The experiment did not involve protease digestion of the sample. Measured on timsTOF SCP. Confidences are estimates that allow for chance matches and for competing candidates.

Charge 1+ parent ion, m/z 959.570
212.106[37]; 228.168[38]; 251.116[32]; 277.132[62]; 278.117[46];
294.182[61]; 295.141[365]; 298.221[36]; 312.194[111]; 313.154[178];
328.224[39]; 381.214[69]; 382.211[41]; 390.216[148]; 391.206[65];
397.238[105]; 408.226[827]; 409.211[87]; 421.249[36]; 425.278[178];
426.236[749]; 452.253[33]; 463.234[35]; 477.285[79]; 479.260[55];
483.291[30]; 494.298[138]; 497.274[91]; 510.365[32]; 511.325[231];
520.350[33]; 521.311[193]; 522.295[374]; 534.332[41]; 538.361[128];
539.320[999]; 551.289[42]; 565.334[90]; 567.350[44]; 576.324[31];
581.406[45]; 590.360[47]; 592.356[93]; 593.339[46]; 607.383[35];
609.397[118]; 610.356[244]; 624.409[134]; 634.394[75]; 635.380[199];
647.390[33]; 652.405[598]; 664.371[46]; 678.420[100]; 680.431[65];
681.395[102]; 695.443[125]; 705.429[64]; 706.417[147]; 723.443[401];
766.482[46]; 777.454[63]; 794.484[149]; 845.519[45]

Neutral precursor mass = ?
958.563 Da, i.e. (m/z − 1.00728) × 1.

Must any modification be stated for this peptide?
The answer is no.

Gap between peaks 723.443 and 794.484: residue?
gap=71.041; residue=alanine (A); residue mass=71.037

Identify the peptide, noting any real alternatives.
* NPTLILAAF	confident, 99%

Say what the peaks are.
ion	m/z
b5	539.320
b4-H2O	408.226
b4	426.236
b6	652.405
b7	723.443
b5-NH3	522.295
a5	511.325
b6-NH3	635.380
b5-H2O	521.311
b3	313.154
int(PTLI)	425.278
b8	794.484
b7-NH3	706.417
a6	624.409
int(PTLIL)	538.361
a7	695.443
int(PTLILA)	609.397
int(PTL)	312.194
b4-NH3	409.211
b6-H2O	634.394
b7-H2O	705.429
b8-NH3	777.454
int(PTL-H2O)	294.182
a8	766.482
y8	845.519
y5	534.332
int(TLI)	328.224
b2	212.106
y4	421.249

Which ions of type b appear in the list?
b2, b3, b4, b5, b6, b7 and b8.

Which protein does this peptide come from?
Procathepsin L (CTSL, P07711), residues 2 to 10.

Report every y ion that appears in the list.
y4, y5 and y8.